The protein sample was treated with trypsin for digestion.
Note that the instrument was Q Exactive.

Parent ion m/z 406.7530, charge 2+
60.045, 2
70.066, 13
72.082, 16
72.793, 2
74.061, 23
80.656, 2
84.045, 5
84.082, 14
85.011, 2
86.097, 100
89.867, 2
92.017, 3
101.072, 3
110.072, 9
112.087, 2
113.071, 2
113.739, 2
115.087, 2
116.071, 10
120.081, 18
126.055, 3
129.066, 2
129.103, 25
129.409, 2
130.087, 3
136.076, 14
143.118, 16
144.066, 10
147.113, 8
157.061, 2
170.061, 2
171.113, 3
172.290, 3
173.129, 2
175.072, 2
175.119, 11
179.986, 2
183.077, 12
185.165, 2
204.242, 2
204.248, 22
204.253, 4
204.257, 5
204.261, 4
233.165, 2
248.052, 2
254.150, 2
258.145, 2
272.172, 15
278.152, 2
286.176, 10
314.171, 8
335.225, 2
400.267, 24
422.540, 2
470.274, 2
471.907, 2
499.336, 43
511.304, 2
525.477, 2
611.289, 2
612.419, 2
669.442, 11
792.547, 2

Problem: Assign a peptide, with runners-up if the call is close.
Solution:
1. (ac)-TGLVKPR (very high)

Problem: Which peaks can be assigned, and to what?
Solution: 70.066: P immonium, 72.082: V immonium, 74.061: T immonium, 84.082: K-NH3 immonium, 86.097: L/I immonium, 112.087: R-NH3 immonium, 116.071: a1, 143.118: internal GL-CO, 144.066: b1, 171.113: internal GL, 175.119: y1, 183.077: b2-H2O, 272.172: y2, 286.176: a3, 314.171: b3, 335.225: y6++, 400.267: y3, 499.336: y4, 612.419: y5, 669.442: y6

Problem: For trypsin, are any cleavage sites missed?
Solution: The peptide contains none.